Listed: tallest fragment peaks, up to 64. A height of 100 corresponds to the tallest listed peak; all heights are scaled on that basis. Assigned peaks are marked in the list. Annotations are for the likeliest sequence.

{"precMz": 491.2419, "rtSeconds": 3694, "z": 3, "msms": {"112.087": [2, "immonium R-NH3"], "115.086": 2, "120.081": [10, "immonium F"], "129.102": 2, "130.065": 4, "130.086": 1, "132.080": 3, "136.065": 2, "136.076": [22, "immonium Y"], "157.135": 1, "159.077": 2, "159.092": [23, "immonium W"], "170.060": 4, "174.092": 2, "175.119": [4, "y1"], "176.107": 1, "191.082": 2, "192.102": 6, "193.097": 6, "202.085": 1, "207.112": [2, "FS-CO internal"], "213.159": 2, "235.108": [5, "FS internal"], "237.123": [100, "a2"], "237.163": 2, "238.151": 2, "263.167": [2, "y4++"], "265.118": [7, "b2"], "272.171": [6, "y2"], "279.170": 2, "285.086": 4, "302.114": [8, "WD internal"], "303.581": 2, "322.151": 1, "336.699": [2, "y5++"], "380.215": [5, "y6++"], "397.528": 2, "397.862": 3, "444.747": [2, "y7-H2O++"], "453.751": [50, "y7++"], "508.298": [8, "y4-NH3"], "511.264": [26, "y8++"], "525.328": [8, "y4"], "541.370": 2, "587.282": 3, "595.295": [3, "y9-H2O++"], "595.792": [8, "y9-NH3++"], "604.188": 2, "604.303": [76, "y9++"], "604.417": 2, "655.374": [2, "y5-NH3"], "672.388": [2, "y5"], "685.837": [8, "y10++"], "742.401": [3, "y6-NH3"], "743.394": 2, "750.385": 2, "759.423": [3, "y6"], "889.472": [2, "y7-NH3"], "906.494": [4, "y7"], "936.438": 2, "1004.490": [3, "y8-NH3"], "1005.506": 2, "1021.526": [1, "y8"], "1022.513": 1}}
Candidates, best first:
* TYWDFSFPRPR (0.99)
Formula: C71H94N18O17
Matched intensity: 84%
Bond coverage: 9 of 10
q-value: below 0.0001
Protein: UDP-glucuronosyltransferase (LOC100140261, A0AAA9RS26)
Location: 263-273
Organism: Bos taurus
Neutral mass: 1470.704 Da

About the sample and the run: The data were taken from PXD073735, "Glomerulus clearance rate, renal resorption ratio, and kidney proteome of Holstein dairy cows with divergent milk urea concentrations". The sample was prepared from Bos taurus. Sample details: strain: German Holstein; material: kidney cortex and medulla; medium: total mixed ration, 15% crude protein. Enzyme used for proteolysis: trypsin. Run on Q Exactive HF.